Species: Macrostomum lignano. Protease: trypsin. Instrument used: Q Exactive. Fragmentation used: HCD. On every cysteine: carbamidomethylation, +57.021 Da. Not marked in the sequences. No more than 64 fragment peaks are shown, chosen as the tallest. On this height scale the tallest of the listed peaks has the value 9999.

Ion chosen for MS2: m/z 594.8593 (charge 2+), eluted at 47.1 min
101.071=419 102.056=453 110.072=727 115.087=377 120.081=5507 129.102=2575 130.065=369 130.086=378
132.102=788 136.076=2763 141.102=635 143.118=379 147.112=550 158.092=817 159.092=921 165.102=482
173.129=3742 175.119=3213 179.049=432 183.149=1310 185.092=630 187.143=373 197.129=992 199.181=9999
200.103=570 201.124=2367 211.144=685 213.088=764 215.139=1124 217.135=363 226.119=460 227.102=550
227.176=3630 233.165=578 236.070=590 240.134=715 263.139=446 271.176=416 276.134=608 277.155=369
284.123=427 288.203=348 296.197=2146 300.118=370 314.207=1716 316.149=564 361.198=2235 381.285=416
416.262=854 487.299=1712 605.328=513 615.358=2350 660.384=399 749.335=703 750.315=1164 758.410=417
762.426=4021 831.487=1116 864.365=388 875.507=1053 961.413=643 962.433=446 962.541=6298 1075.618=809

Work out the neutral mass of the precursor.
1187.704 Da. Working: subtract the proton mass 1.00728 from the m/z, then multiply by 2.

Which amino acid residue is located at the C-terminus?
R, that is, arginine.

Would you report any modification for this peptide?
No reportable modification.

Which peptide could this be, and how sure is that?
{"ILSLFQAQIR": 0.99}

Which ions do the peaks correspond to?
101.071 -> imm. Q | 120.081 -> imm. F | 158.092 -> y1-NH3 | 173.129 -> internal-LS-CO | 175.119 -> y1 | 199.181 -> a2 | 200.103 -> internal-QA | 201.124 -> internal-LS | 227.176 -> b2 | 271.176 -> y2-NH3 | 276.134 -> internal-FQ | 288.203 -> y2 | 296.197 -> b3-H2O | 314.207 -> b3 | 416.262 -> y3 | 487.299 -> y4 | 615.358 -> y5 | 762.426 -> y6 | 875.507 -> y7 | 962.541 -> y8 | 1075.618 -> y9